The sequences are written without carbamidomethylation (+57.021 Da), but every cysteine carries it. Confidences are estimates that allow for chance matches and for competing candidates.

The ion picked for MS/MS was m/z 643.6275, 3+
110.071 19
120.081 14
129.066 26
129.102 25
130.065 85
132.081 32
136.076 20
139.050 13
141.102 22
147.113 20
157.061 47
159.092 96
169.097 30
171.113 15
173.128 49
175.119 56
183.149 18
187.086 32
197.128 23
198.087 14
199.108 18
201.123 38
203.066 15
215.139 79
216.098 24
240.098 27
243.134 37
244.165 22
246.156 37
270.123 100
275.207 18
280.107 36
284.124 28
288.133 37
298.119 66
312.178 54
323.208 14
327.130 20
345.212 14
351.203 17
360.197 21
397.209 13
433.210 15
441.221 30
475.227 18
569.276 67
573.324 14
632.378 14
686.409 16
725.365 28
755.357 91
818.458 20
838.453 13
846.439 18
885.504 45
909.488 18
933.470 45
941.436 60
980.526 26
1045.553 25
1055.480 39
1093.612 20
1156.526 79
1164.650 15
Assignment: EWEQSITNWWQEHR (99%)
Mods: none
Formula: C87H117N25O26
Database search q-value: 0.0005
Measured neutral mass: 1927.861 Da
Residues the ladder does not order: E1-I6
Fragment matches: Imm-H at 110.07; Imm-W at 159.09; y1+ at 175.12; a2+ at 288.13; b2-H2O+ at 298.12; y2+ at 312.18; y3+ at 441.22; y4+ at 569.28; y5+ at 755.36; y6+ at 941.44; y7+ at 1055.48; y8+ at 1156.53

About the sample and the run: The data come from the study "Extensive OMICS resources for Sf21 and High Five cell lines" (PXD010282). Species in the dataset: Spodoptera frugiperda and Trichoplusia ni. Conditions of this sample: strain: Sf21; material: cells; extract: tryptic peptides, high pH reversed-phase prefractionated; method: MaxQuant Andromeda peak list, HCD FTMS. The digesting enzyme was trypsin. Fragment m/z values are singly charged equivalents where a charge could be assigned, and as recorded otherwise.